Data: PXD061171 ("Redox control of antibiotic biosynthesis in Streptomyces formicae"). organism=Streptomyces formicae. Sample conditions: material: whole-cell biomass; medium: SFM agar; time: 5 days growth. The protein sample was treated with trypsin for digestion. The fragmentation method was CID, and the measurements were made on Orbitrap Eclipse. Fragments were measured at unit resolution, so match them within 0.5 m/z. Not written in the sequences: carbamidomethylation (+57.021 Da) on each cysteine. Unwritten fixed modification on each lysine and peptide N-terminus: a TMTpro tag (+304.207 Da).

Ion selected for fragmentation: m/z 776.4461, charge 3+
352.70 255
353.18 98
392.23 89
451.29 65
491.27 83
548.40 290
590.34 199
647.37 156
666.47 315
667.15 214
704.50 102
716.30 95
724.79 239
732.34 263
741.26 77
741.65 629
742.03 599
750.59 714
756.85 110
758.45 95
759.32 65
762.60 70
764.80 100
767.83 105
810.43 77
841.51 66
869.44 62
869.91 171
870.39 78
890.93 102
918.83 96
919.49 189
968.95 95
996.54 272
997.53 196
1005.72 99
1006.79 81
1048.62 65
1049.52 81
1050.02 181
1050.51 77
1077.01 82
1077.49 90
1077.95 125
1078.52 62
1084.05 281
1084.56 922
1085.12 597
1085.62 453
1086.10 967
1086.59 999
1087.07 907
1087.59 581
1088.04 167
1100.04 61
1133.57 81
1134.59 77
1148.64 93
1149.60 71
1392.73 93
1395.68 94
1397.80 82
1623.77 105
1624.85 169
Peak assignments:
451.29 y1
548.40 y2
704.50 y3
352.70 y3^2
1005.72 y6
1133.57 y7
666.47 y9^2
869.91 y13^2
919.49 y14^2
968.95 y15^2
392.23 b1
491.27 b2
590.34 b3
647.37 b4
810.43 b5
996.54 b7
1623.77 b13
890.93 b14^2
750.59 y11-H2O^2
997.53 b7 M+1
1006.79 y6 M+1
Call: SVVGYADVVQSVDRPK (high, 99%)
Formula: C91[13C]14H173N23[15N]4O31 | Error: +1.0 ppm | Explained intensity: 26% | Bond coverage: 11 of 15 | Protein: Pyridoxal phosphate homeostasis protein (KY5_2060c, A0A291Q6A5) | Location: 93-108 | Observed mass: 2326.316 Da | Stretches of unproven order: A6-D7, S11-D13